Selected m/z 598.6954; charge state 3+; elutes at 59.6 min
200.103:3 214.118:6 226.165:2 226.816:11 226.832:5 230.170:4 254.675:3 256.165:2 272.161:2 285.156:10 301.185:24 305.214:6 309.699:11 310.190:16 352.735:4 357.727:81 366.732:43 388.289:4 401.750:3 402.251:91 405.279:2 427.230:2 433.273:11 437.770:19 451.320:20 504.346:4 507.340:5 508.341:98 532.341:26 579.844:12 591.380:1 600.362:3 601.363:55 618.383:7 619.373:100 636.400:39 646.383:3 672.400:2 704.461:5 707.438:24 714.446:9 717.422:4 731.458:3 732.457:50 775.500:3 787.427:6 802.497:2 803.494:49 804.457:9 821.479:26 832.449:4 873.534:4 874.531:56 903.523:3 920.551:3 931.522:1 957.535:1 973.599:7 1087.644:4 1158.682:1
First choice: (tmtpro)-GAVSLAAVNAQGK(tmtpro)
Reliability: confident
Modified residues: a TMTpro tag on the N-terminus and a TMTpro tag on K13; Formula: C66[13C]14H138N18[15N]4O23; Precursor mass error: -0.7 ppm; Protein match: FecR protein domain-containing protein (Bd2642, Q6MJX4); Position in protein: 156-168; Organism: Bdellovibrio bacteriovorus; Neutral mass: 1793.064 Da
Annotation: 200.103 AQ internal, 214.118 VN internal, 226.165 y1++, 254.675 y2++, 256.165 LAA internal, 272.161 SLA internal, 285.156 AVN internal, 305.214 tag ion, 310.190 y3-NH3++, 405.279 a2, 433.273 b2, 451.320 y1, 504.346 a3, 508.341 y2, 532.341 b3, 579.844 y9-NH3++, 591.380 a4, 601.363 b4-H2O, 619.373 b4, 636.400 y3, 672.400 y11-H2O++, 704.461 a5, 707.438 y4, 714.446 b5-H2O, 732.457 b5, 775.500 a6, 803.494 b6, 804.457 y5-NH3, 821.479 y5, 874.531 b7, 903.523 y6-NH3, 920.551 y6, 973.599 b8, 1087.644 b9, 1158.682 b10

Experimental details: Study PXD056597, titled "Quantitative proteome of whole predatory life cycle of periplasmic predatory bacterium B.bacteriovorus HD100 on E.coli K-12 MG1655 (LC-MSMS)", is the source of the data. The sample was sourced from Bdellovibrio bacteriovorus HD100. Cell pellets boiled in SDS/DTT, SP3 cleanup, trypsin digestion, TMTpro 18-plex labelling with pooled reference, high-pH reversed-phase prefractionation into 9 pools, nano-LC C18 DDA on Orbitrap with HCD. Conditions of this sample: strain: HD100 and K-12 MG1655; material: cell pellet; genotype: wild type; medium: Ca/HEPES buffer. The protease here was trypsin. What were the spectra measured on? Orbitrap Fusion Lumos.